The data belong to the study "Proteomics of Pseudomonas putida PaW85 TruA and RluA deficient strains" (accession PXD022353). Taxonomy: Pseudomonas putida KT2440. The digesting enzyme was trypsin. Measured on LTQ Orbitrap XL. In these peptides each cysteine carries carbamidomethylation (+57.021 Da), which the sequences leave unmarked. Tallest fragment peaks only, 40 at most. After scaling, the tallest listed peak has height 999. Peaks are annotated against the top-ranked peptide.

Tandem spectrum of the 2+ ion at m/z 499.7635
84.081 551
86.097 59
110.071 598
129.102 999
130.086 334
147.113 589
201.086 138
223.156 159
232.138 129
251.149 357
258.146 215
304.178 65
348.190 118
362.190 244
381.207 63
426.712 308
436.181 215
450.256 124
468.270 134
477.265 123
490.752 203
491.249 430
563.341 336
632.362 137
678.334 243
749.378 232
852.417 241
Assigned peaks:
- 129.102: y1-H2O+
- 110.071: imm(H)
- 147.113: y1+
- 84.081: imm(K-NH3)
- 491.249: p-NH3++
- 563.341: b5+
- 130.086: y1-NH3+
- 426.712: b7++
- 362.190: b6++
- 852.417: b7+
- 258.146: y2-H2O+
- 436.181: y3+
- 490.752: p-H2O++
- 450.256: b4+
- 86.097: imm(L/I)
Best hit: HRGVICEK
Chance of being right: 90%
Other candidates: none
PTMs: only the fixed ones
Calculated mass: 997.5127 Da
Cleavages seen: 4 of 7
Protein's organism: Pseudomonas putida
Stretches of unproven order: H1-V4